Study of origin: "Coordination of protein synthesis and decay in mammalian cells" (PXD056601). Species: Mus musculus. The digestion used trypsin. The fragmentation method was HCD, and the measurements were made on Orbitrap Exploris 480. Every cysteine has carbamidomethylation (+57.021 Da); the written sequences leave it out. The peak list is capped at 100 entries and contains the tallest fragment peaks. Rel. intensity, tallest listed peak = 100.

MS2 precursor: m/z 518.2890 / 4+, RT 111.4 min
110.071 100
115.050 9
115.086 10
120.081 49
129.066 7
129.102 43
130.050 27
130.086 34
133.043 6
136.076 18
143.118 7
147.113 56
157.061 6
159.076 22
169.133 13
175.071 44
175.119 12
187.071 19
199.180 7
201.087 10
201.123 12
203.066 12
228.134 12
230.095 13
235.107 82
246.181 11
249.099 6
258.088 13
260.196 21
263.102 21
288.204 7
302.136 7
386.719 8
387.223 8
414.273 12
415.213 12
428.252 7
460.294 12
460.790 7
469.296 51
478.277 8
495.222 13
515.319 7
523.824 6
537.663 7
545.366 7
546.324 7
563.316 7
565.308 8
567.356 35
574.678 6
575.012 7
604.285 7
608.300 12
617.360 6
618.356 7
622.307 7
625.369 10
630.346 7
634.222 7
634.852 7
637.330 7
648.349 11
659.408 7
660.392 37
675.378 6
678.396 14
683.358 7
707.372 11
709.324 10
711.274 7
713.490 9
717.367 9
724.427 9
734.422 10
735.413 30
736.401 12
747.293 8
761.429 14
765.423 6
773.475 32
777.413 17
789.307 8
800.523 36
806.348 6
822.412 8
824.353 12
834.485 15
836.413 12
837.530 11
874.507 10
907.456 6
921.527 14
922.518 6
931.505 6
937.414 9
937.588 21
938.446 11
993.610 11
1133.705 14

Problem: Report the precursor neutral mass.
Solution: Neutral mass: 2069.127 Da; formula: (m/z − 1.00728) × 4.

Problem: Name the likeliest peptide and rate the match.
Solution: DSEQHGGLIPVHSLNLLLK, 99%

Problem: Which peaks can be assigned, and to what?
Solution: 110.071 [H immonium], 147.113 [y1], 469.296 [y8²⁺], 175.071 [a2], 129.102 [y1-H2O], 800.523 [y7], 567.356 [y10²⁺], 130.086 [y1-NH3], 260.196 [y2], 937.588 [y8], 1133.705 [y10], 824.353 [b8], 460.294 [y8-H2O²⁺], 203.066 [b2], 228.134 [int(GGL)], 648.349 [int(PVHSLN)], 713.490 [y6], 537.663 [y15³⁺], 711.274 [b7], 428.252 [int(SLNL)], 806.348 [b8-H2O]

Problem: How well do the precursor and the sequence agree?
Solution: Expected m/z 518.2890; deviation 0.0 ppm.

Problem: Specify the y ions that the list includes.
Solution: y1, y2, y6, y7, y8, y10 and y15.

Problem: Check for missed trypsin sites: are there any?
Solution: Count: 0.